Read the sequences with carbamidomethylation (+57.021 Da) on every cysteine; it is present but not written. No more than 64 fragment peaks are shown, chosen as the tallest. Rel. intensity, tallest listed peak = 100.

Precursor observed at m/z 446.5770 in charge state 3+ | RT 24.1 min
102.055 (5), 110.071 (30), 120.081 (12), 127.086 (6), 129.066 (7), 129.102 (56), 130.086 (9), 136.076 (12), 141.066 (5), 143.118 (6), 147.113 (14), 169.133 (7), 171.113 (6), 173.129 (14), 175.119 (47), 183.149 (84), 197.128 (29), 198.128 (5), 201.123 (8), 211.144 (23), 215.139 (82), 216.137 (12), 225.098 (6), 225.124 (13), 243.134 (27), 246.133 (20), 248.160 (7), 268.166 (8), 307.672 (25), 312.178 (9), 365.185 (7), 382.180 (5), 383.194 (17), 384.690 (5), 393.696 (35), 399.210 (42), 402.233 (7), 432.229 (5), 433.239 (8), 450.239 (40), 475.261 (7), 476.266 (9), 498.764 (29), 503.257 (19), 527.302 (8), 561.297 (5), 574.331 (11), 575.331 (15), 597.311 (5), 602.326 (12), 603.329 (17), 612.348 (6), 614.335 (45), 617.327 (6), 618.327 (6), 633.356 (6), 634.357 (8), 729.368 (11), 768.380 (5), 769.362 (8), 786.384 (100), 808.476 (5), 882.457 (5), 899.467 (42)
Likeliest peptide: ELVPLGDSKSHR (confidence 0.99)
PTMs: none | Molecular formula: C57H96N18O19 | Precursor error: -0.6 ppm | Share of listed intensity explained: 70% | Residues whose order the peaks leave open: E1-L2
Assignments:
y1: 175.119
y2: 312.178
y3: 399.210
y4: 527.302
y5: 614.335
y5²⁺: 307.672
y6: 729.368
y6²⁺: 365.185
y7: 786.384
y7²⁺: 393.696
y8: 899.467
y8²⁺: 450.239
y9²⁺: 498.764
b2: 243.134
y3-NH3: 382.180
y5-NH3: 597.311
y7-H2O: 768.380
y7-NH3: 769.362
y7-H2O²⁺: 384.690
b2-H2O: 225.124
a1: 102.055
a2: 215.139
int(LG-CO): 143.118
int(VP-CO): 169.133
int(LG): 171.113
int(PL-CO): 183.149
int(VP): 197.128
int(PL): 211.144
int(SH): 225.098
int(PLG): 268.166
int(PLGD): 383.194
H immonium: 110.071

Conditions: Experimental condition: run type: standard. The data were collected using HCD fragmentation. Origin: chemical peptide synthesis.